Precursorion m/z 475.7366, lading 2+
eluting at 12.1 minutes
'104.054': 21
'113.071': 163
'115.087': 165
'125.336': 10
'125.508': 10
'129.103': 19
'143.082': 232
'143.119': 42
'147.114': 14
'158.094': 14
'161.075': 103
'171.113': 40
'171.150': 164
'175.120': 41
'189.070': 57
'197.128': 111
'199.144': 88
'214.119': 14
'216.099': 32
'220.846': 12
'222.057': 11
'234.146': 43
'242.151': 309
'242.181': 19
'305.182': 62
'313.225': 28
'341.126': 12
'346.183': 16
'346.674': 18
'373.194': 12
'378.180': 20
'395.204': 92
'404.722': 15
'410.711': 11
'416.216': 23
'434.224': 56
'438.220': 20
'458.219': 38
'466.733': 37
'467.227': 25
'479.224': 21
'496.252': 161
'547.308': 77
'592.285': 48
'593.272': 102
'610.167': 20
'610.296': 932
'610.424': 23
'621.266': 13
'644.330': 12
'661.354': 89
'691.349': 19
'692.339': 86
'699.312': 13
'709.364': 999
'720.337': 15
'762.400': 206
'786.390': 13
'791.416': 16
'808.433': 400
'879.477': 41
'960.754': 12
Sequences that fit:
- GMTNLEASK | moderate
- GMTNIEASK | very weak
Marked peaks (first sequence): y1 +K at 147.11; y2 +S at 234.15; y3 +A at 305.18; y4 +E at 434.22; y5 +L at 547.31; y6 +N at 661.35; y7 +T at 762.40; b2 +GM at 189.07; y1-H2O at 129.10; y4-H2O at 416.22; y6-NH3 at 644.33; y7-NH3++ at 373.19; y8-H2O++ at 438.22; b7-H2O at 699.31; a2 at 161.08; precursor-H2O++ at 466.73; precursor-NH3++ at 467.23; immonium M at 104.05
Further peaks fit a co-eluting peptide: AAVVNTGYR/2 at m/z 475.76, with b2 at 143.08; y1 at 175.12; b3 at 242.15; y3 at 395.20; y4 at 496.25; y5 at 610.30; y6 at 709.36; y7 at 808.43

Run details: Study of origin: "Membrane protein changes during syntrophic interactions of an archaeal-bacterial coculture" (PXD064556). The study covers Nitratidesulfovibrio vulgaris str. Hildenborough and Methanococcus maripaludis S2. Sample conditions: treatment: monoculture; material: whole cells; medium: CCMA medium, anaerobic, 37 °C; time: stationary phase. Cleaved with trypsin. Tandem mass spectra were obtained on Orbitrap Exploris 480 by means of HCD fragmentation.